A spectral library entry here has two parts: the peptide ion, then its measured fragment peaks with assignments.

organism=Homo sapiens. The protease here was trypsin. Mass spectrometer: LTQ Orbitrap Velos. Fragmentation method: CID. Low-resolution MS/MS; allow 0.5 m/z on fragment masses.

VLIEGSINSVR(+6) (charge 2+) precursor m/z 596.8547
185.22 7 a2
213.11 15 b2
215.14 5
243.13 7
281.28 5
326.32 7 b3
342.27 3
367.34 6 y3
427.26 4 a4
451.14 2
455.33 10 b4
467.14 4
472.69 4
481.35 29 y4
482.21 4 y4 iso1
490.83 37 y9(2+)
537.19 3
538.23 2
540.26 3
542.20 3
547.43 5
553.09 4
558.41 2
560.17 3
561.85 5
563.13 3
564.01 3
566.24 2
567.90 2
569.67 2
666.42 2
672.04 6
672.87 3
681.37 18 y6
682.43 4 y6 iso1
685.90 9
694.41 4 b7-H2O
708.62 2
712.11 3
713.45 3
720.33 4 y7-H2O
721.40 6 y7-NH3
736.39 3
737.52 5
738.37 100 y7
739.38 29 y7 iso1
750.54 3
756.56 2
772.91 2
778.17 3
779.23 2
787.60 16
788.37 4
819.45 5
826.37 2 b8
849.44 6 y8-H2O
850.45 5
866.46 3
867.38 67 y8
868.40 20 y8 iso1
962.58 4 y9-H2O
963.52 2
980.44 44 y9
981.44 19 y9 iso1
Chance of being right: 0.99

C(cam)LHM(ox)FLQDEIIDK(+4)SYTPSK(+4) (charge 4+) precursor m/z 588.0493
335.26 9 y3
339.09 12
339.97 8
377.73 8
387.25 9
395.78 63
409.73 24 b6(2+) or y7(2+)
459.06 9
467.25 9
470.41 8
473.68 19
505.57 9
506.98 31
513.41 10
523.47 13
524.21 9
531.17 13
536.23 9
538.03 12
547.71 20
553.30 65
557.40 13
558.24 15 b4
560.34 15
562.28 17
595.80 9 b9(2+)
599.26 11 y5
614.11 12
636.08 8
645.01 19 y11(2+)
646.00 9
649.30 10
659.99 9
661.84 12
671.21 13
675.62 100
676.47 18
685.33 13
686.38 19 y6
687.68 11
692.41 11
693.39 16
702.19 56 y12(2+)
702.98 82
704.02 11
705.20 33 b5
706.23 12 b5 iso1
708.35 14
711.22 9
748.47 13
749.58 9
757.96 85
758.96 34
764.99 9
766.42 83 y13(2+) or b12(2+)
767.54 37
768.61 11
775.48 9
796.43 10
818.32 23 b6 or y7
819.30 12
823.59 16
896.58 9 y15(2+)
914.51 9
Chance of being right: 0.99

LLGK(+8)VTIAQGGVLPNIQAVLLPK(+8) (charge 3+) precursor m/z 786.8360
365.30 7 y3
507.31 6
523.63 7
551.05 59 y10(2+)
559.40 18 y5-H2O
573.44 8 b12(2+)
598.58 6
602.53 7
607.25 26 y11(2+)
607.97 21
615.72 7
620.54 7
621.61 9
627.13 7
630.02 14 b13(2+)
636.23 6
648.48 9 y6
708.86 7
733.46 11 b7
734.42 10
737.40 7
740.47 7
747.60 6
749.45 6
752.39 14
756.72 7
758.22 14
759.36 9
760.45 7
818.93 6
835.98 6
849.51 9
880.16 6
890.64 6
891.88 6
919.45 8
929.59 6
932.33 12
933.34 10
973.74 6
989.50 7 b10
997.79 16 b20(2+)
998.56 13
1003.59 6 y9
1004.58 7
1016.55 8
1017.55 6
1018.67 8
1032.60 7
1046.57 10 b11
1053.94 10 b21(2+)
1054.77 12
1062.91 11
1063.65 14
1066.72 8 y21(2+)
1100.62 100 y10
1101.64 61 y10 iso1
1102.60 18
1145.65 21 b12
1146.63 12 b12 iso1
1213.72 15 y11
1214.68 10 y11 iso1
1258.78 23 b13
1259.85 14 b13 iso1
Chance of being right: 0.99

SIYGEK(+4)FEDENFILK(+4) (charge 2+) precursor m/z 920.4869
550.12 12 b5
582.74 13
638.26 17 y5
658.25 16
659.29 12
665.38 25
671.36 14
732.44 20
749.40 12
766.47 18
767.45 52 y6
811.55 21
820.18 45 y13(2+)
820.80 28
829.36 18 b7
873.13 25
877.50 12
881.43 14
882.47 16 y7
883.50 16
884.46 11
888.13 40
889.56 21
893.47 11
958.53 11
993.34 12
1010.80 13
1011.45 30 y8
1012.45 23 y8 iso1
1055.42 11 b9-H2O
1056.39 13 b9-NH3
1062.90 11
1068.64 12
1073.42 32 b9
1074.42 13 b9 iso1
1077.48 16
1116.36 14
1143.64 11
1154.62 14
1155.47 11
1157.43 17
1158.48 84 y9
1159.50 39 y9 iso1
1160.64 11
1161.66 13
1162.58 18
1163.82 26
1164.55 100
1165.62 50
1166.63 13
1169.58 12
1202.43 11 b10
1289.61 13
1290.59 31 y10
1291.62 24 y10 iso1
1316.38 23 b11
1317.64 11
1463.52 22 b12
1464.50 11 b12 iso1
1475.71 12
1476.60 24 y12
1576.64 21 b13
1608.69 30
1639.70 13 y13
Chance of being right: 0.99

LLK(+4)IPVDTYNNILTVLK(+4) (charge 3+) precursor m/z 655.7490
363.40 10
442.74 12 b8(2+)
459.59 9
464.30 35 y4
465.31 15 y4 iso1
468.34 10
472.41 19 b4
501.48 12
510.49 13
515.35 8
562.90 8
573.35 31
574.49 10
576.30 17
577.35 100 y5
578.32 31 y5 iso1
581.34 15 b10(2+)
620.54 9
629.40 10
686.14 27
690.45 37 y6
691.52 12 y6 iso1
694.70 23
695.42 19
697.16 11
729.40 9
738.71 23
739.51 10
742.53 13
747.62 28 y13(2+)
751.23 11
752.05 17
783.42 16 b7
784.48 10 b7 iso1
785.80 17
786.63 10
787.61 13
795.25 12
800.52 9
803.59 17
804.43 50 y7
805.49 20 y7 iso1
845.27 10
851.81 16
852.79 15
861.23 15
862.04 15
869.84 23
870.44 18 y15(2+)
871.08 13
884.48 19 b8
899.54 11
900.48 10
901.55 18
908.11 18 b16(2+)
909.04 20
914.59 11
916.63 11
917.54 32 y16-H2O(2+)
918.45 49 y8
919.52 25 y8 iso1
922.49 8
926.49 9 y16(2+)
1081.51 9 y9
Chance of being right: 0.99